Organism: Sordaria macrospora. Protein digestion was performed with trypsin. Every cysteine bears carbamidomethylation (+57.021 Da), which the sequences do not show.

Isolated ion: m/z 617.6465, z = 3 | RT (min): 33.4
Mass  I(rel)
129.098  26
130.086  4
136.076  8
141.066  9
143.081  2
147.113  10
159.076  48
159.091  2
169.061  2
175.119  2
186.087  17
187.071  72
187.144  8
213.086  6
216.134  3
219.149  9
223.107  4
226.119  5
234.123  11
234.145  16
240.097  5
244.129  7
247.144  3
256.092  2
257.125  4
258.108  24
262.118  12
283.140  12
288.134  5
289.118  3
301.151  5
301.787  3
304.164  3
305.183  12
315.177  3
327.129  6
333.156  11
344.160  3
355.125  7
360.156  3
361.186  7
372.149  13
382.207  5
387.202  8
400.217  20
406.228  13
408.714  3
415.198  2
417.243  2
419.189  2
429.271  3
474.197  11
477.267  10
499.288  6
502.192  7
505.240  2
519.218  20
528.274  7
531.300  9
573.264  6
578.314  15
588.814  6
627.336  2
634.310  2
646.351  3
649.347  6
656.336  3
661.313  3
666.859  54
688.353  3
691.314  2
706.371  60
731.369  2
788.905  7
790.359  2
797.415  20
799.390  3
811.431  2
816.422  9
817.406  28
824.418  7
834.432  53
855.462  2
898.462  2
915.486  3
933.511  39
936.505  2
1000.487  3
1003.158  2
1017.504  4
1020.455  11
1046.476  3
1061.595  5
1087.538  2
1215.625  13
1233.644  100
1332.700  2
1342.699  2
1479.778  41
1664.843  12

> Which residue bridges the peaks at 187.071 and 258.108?
Observed 71.037, residue mass 71.037, matched to alanine (A).

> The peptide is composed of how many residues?
19 residues long.

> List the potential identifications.
- N[Deamidated]AANFVGDKVQGATATASK 85%
- none of these 15%

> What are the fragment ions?
147.113  y1
234.145  y2
305.183  y3
406.228  y4
477.267  y5
578.314  y6
649.347  y7
706.371  y8
834.432  y9
1061.595  y11
531.300  y11^2+
588.814  y12^2+
1233.644  y13
1332.700  y14
666.859  y14^2+
1479.778  y15
797.415  y16^2+
1664.843  y17
187.071  b2
258.108  b3
372.149  b4
519.218  b5
1017.504  b10
130.086  y1-NH3
216.134  y2-H2O
816.422  y9-H2O
817.406  y9-NH3
408.714  y9-H2O^2+
915.486  y10-H2O
1215.625  y13-H2O
788.905  y16-NH3^2+
824.418  y17-NH3^2+
169.061  b2-H2O
240.097  b3-H2O
355.125  b4-NH3
502.192  b5-NH3
159.076  a2
143.081  internal AA
186.087  internal AN
219.149  internal FV-CO
234.123  internal NF-CO
244.129  internal DK
247.144  internal FV
257.125  internal AAN
262.118  internal NF
301.151  internal GDK
304.164  internal FVG
333.156  internal ANF
361.186  internal NFV
400.217  internal VGDK
419.189  internal FVGD

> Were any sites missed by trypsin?
Total missed: 1 (after K9).

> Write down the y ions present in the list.
y1, y2, y3, y4, y5, y6, y7, y8, y9, y11, y12, y13, y14, y15, y16 and y17.

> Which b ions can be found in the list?
b2, b3, b4, b5 and b10.